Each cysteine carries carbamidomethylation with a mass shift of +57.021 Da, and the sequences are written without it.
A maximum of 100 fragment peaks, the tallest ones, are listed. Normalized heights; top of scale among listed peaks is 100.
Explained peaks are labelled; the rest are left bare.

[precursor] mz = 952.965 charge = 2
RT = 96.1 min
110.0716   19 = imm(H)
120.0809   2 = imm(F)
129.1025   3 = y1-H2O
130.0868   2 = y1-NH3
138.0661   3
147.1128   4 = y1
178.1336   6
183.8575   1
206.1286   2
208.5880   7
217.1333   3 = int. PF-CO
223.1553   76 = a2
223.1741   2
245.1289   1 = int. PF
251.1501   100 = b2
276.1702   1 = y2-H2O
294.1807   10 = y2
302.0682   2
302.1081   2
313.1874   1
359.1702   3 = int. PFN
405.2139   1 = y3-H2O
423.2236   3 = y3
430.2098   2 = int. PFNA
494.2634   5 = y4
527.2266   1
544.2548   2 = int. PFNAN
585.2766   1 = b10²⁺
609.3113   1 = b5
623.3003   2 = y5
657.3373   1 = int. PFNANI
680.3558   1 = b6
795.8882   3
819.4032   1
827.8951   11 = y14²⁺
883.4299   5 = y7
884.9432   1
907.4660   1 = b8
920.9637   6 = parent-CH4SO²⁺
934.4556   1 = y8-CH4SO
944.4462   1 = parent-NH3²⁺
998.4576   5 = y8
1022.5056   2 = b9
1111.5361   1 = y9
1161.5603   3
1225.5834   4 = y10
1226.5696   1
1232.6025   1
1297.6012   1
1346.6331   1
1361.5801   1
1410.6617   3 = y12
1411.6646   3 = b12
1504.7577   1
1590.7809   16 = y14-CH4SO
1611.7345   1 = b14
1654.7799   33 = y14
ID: HLPFNANIDM[Oxidation]LEAEFK
ID confidence: near certain
Next best: none
Modifications: oxidation on M10
Cleavages seen: 13 of 15

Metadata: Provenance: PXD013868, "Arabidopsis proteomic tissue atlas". The biological source of the sample is Arabidopsis thaliana. Atlas of the proteome and phosphoproteome of 30 tissues of Arabidopsis thaliana Col-0, with protein complex profiling by size-exclusion chromatography in leaf, flower and root, and a seed protein chase experiment with cycloheximide or MG132 over 8 to 24 h. Each sample was deeply fractionated offline, so runs are fractions of samples. Recorded for this sample: strain: Columbia-0; genotype: wild type. The peptides come from proteins digested with trypsin. Instrument and fragmentation method: Q Exactive HF, HCD.